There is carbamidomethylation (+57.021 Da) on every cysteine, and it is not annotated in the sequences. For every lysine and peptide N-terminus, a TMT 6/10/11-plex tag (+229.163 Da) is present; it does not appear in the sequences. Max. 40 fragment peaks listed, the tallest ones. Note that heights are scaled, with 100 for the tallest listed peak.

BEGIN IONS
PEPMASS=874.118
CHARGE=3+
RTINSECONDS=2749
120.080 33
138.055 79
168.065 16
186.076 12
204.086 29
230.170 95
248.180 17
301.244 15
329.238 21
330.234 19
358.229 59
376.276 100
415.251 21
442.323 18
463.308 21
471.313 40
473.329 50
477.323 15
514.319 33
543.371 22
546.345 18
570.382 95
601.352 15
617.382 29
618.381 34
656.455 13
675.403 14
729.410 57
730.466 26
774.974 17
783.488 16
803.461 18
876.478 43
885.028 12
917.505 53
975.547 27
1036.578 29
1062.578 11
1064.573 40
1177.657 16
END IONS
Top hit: NAVSQFVSSM(+15.99)SASADVLAM(+15.99)SK
How sure: 90%
Lower-ranked matches: nothing close
PTMs: oxidation on M10 and oxidation on M19
Chemical formula: C105[13C]8H188N26[15N]2O38S2
Calculated mass: 2619.3290 Da
Intensity explained: 41%
Cleavages seen: 9 of 20
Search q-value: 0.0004
Taxon: Rattus norvegicus
Matched peaks: y1 = 376.276, y2 = 463.308, b2 = 415.251, b3 = 514.319, b4 = 601.352, b5 = 729.410, b6 = 876.478, b7 = 975.547, b8 = 1062.578, y3-64 = 546.345, y4-64 = 617.382, y5-64 = 730.466, immonium F = 120.080, intact tag = 230.170
Looks chimeric with: QIFGQNFIPPK, 2+, precursor 874.02. Ions: b2 = 471.313, y2 = 473.329, y3 = 570.382, b3 = 618.381, b4 = 675.403, b5 = 803.461, b6 = 917.505, b7 = 1064.573, b8 = 1177.657

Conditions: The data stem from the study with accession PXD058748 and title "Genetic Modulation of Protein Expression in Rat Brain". Organism: Rattus norvegicus. Sample conditions: material: whole brain. The protein sample was treated with trypsin for digestion. Spectra from Orbitrap Fusion, fragmentation method HCD.